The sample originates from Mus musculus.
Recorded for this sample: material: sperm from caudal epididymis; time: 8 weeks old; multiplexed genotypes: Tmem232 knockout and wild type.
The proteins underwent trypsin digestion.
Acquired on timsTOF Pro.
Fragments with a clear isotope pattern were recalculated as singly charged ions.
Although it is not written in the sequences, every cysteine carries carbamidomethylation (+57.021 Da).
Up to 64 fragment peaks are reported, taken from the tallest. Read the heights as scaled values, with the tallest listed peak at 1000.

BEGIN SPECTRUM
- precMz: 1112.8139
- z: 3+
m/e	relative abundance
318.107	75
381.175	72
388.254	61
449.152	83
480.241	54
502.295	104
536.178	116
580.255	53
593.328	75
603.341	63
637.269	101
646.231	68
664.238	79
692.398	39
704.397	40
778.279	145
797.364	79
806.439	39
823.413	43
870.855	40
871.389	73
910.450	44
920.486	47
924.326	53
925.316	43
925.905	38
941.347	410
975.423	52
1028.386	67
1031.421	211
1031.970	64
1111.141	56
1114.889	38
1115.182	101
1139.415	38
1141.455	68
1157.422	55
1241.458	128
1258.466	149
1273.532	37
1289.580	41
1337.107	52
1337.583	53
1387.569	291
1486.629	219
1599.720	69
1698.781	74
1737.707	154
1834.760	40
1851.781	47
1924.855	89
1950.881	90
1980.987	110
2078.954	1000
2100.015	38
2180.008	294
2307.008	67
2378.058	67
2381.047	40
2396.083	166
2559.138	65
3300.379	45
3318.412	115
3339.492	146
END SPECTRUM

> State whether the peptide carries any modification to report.
Yes, list phosphorylation on S23.

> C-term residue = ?
Lysine [K].

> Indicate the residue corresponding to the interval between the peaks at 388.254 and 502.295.
Between the peaks lies a gap of 114.041, matching asparagine (N), for which the residue mass is 114.043.

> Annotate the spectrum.
2078.954 -> y18 | 941.347 -> b8 | 2180.008 -> y19 | 1387.569 -> y11 | 1486.629 -> y12 | 1031.421 -> y8 | 2396.083 -> y21 | 1737.707 -> b16 | 1258.466 -> b11 | 778.279 -> b7 | 1241.458 -> b11-NH3 | 536.178 -> b5 | 1980.987 -> y18-H3PO4 | 502.295 -> y4 | 637.269 -> y10++ | 1924.855 -> y16 | 449.152 -> b4 | 664.238 -> b6 | 318.107 -> b3 | 593.328 -> internal PGPEVI | 1698.781 -> y14 | 871.389 -> y7 | 381.175 -> internal PGPE | 1599.720 -> y13 | 646.231 -> b6-H2O | 1141.455 -> y9-H2O | 2378.058 -> y21-H2O | 1028.386 -> b9 | 2559.138 -> y22 | 603.341 -> y5 | 388.254 -> y3 | 1157.422 -> b10 | 480.241 -> internal PGPEV | 580.255 -> y9++ | 924.326 -> b8-NH3 | 1337.107 -> y23++ | 1289.580 -> y11-H3PO4 | 704.397 -> y6 | 1139.415 -> b10-H2O | 1273.532 -> y10

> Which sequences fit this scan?
DAMMSQNYSETPGPEVIVNNQCS(+79.97)TTNLQK, confident

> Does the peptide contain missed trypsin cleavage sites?
No, none.

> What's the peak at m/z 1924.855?
The peak at m/z 1924.855 is y16: the last 16 residues (PEVIVNNQCSTTNLQK), charge 1+.